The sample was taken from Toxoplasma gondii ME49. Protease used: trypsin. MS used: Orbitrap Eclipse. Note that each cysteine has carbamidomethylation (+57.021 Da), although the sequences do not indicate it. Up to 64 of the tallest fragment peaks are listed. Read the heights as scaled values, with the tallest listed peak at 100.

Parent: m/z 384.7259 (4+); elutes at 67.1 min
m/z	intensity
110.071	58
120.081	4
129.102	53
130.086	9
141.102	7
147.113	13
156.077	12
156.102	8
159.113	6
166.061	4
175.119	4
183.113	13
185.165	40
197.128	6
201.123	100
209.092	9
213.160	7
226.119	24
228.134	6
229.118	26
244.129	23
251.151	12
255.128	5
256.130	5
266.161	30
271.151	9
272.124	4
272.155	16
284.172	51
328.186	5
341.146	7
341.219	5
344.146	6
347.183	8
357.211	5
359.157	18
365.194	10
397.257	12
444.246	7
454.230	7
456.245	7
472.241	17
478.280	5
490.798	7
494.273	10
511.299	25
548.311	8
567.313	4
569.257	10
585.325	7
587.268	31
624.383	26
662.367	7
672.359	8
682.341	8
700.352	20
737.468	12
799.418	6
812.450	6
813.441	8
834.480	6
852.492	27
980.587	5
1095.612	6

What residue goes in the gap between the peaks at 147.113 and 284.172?
The spacing comes out at 137.059. That corresponds to histidine (H), residue mass 137.059.

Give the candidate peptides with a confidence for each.
VIDIDKDILNIHK, 99%

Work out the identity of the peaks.
imm H 110.07
y1-18 129.10
y1-17 130.09
y1 147.11
a2 185.17
b2 213.16
y2-18 266.16
y2 284.17
b3 328.19
ILN internal 341.22
DID internal 344.15
IDK internal 357.21
DKD internal 359.16
NIH internal 365.19
y3 397.26
DILN internal 456.25
DIDK internal 472.24
LNIH internal 478.28
y8^2+ 490.80
y4-17 494.27
y4 511.30
y9^2+ 548.31
y5 624.38
y11^2+ 662.37
y6 737.47
b7 799.42
y7-18 834.48
y7 852.49
y8 980.59
y9 1095.61

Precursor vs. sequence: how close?
We calculate m/z 384.7252, so the error is +1.7 ppm.